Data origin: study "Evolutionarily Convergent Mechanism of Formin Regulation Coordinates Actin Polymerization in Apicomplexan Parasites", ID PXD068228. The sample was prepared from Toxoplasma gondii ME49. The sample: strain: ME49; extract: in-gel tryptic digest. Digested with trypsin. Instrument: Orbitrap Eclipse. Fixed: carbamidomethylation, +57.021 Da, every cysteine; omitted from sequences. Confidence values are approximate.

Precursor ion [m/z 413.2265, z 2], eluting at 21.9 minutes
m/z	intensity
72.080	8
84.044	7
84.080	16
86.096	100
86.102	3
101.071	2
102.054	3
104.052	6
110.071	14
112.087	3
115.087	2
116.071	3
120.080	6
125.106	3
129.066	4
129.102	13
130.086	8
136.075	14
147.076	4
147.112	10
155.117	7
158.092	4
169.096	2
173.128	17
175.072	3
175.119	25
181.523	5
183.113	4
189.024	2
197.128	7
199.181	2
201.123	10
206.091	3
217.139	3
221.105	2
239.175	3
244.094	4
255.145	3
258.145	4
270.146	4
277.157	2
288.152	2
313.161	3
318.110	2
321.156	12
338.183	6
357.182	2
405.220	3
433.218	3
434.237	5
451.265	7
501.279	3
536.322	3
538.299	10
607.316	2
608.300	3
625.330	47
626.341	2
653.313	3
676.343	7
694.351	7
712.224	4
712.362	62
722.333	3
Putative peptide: LSSSLYR (confident)
Modifications: none
Elemental formula: C36H60N10O12
Precursor mass error: -0.9 ppm
Explained intensity: 64%
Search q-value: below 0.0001
Interpreted peaks:
ion	m/z
immonium L/I	86.096
immonium R-NH3	112.087
immonium Y	136.075
int. SS-CO	147.076
y1-NH3	158.092
a2	173.128
int. SS	175.072
y1	175.119
b2-H2O	183.113
b2	201.123
b3-H2O	270.146
b3	288.152
y2-NH3	321.156
y2	338.183
y3-NH3	434.237
y3	451.265
y4	538.299
y5-H2O	607.316
y5-NH3	608.300
y5	625.330
y6-H2O	694.351
y6	712.362